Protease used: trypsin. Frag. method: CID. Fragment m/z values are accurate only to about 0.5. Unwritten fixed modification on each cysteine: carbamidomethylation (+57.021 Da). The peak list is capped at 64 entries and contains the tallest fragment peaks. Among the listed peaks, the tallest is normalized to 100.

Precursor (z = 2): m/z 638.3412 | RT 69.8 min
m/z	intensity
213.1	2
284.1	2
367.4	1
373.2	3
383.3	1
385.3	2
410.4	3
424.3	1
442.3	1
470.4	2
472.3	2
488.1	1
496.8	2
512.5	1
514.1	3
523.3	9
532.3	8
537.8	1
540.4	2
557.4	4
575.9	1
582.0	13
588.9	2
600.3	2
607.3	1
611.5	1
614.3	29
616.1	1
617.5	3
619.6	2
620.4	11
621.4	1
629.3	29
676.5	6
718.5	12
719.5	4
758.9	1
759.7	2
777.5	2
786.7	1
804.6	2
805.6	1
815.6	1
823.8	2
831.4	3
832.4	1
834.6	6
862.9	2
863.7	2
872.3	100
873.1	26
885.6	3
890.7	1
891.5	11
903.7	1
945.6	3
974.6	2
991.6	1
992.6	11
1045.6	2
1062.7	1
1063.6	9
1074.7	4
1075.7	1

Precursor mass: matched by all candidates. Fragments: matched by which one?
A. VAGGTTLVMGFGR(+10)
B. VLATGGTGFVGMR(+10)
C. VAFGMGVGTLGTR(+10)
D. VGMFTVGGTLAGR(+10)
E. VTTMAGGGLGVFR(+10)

B

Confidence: firm
Assigned peaks: 373.2 y3, 472.3 y4, 676.5 y6, 777.5 y7, 834.6 y8, 891.5 y9, 992.6 y10, 1063.6 y11, 532.3 y11^2+, 213.1 b2, 974.6 y10-H2O, 1045.6 y11-H2O, 523.3 y11-H2O^2+, 885.6 b10-H2O, 629.3 parent-H2O^2+